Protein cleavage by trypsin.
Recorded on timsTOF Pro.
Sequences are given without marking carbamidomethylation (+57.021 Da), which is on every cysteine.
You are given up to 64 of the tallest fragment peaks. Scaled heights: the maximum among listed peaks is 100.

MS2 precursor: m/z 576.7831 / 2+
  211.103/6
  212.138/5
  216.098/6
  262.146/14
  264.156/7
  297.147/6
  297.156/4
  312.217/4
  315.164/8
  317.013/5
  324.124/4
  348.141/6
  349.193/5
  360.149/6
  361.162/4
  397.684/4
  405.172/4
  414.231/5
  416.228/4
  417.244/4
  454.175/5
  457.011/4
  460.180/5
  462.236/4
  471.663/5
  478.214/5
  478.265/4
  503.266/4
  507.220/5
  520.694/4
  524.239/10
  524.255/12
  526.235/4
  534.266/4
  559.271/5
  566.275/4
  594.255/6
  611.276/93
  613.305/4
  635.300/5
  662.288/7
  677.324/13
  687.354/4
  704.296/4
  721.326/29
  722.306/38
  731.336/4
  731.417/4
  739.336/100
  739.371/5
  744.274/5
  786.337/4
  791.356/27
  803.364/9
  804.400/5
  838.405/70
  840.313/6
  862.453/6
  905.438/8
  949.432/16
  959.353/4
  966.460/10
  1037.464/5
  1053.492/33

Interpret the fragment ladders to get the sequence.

A precursor at m/z 576.7831 with charge 2+ means a neutral mass of 1151.552 Da.

y-ion ladder, read starting at the C-terminus, from H2O plus a proton (19.018):
y2 262.146: +243.128 = a gap that may be D + K, or R + S (this step gives no order)
y4 524.239: +262.093 = a gap that may be D + F, or M + M (this step gives no order)
y5 611.276: +87.037 = S
y6 739.336: +128.060 = Q
y7 838.405: +99.069 = V
y8 966.460: +128.055 = Q
y9 1053.492: +87.032 = S
From the end of the y ladder to the whole peptide (MH+): 99.07 = V

Starting from a proton (1.007), the b series reads from the N-terminus:
b? 315.164: +314.157 = a gap that may be K + W, or Q + W (this step gives no order)
b? 414.231: +99.067 = V

Result: VSQVQS(262.093 Da)(243.128 Da), incomplete where a mass is shown.

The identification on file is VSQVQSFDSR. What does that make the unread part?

FD accounts for the 262.093 gap (calc. 262.095).
SR accounts for the 243.128 gap (calc. 243.133).
Calculated mass 1151.557 Da; observed 1151.552 Da.

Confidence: secure
Annotated peaks: 739.336 y6, 611.276 y5, 838.405 y7, 722.306 y6-NH3, 1053.492 y9, 721.326 y6-H2O, 949.432 y8-NH3, 262.146 y2, 524.239 y4, 966.460 y8, 315.164 b3, 216.098 internal-SQ, 594.255 y5-NH3, 360.149 y3-NH3, 414.231 b4, 507.220 y4-NH3, 297.156 b3-H2O, 462.236 internal-VQSF, 361.162 y6-H2O++